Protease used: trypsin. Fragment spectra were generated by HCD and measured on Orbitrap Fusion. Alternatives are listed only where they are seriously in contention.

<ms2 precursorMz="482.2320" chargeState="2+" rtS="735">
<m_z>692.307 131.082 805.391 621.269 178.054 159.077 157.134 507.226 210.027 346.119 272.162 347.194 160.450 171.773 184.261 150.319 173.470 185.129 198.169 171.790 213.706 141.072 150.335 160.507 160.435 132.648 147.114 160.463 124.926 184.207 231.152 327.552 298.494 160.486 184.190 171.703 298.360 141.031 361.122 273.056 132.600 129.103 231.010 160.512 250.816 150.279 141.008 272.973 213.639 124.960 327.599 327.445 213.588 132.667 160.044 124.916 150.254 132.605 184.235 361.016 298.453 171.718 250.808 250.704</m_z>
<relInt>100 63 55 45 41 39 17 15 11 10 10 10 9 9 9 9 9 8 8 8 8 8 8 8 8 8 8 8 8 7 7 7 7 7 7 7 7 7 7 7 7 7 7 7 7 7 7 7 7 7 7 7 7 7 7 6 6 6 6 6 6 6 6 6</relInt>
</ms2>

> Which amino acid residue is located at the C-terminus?
Lysine (K)

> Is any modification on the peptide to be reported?
The answer is yes: carbamidomethylation on C6.

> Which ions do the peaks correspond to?
147.114 [y1 +K] | 347.194 [y3 +AE] | 507.226 [y4 +C[Carbamidomethyl]] | 621.269 [y5 +N] | 692.307 [y6 +A] | 805.391 [y7 +L] | 159.077 [b2 +SA] | 272.162 [b3 +L] | 129.103 [y1-H2O] | 131.082 [a2] | 157.134 [int AL-CO] | 185.129 [int AL] | 346.119 [int ANC[Carbamidomethyl]] | 361.122 [int C[Carbamidomethyl]AE]

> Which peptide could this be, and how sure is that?
SALANC[Carbamidomethyl]AEK
Conf.: 99%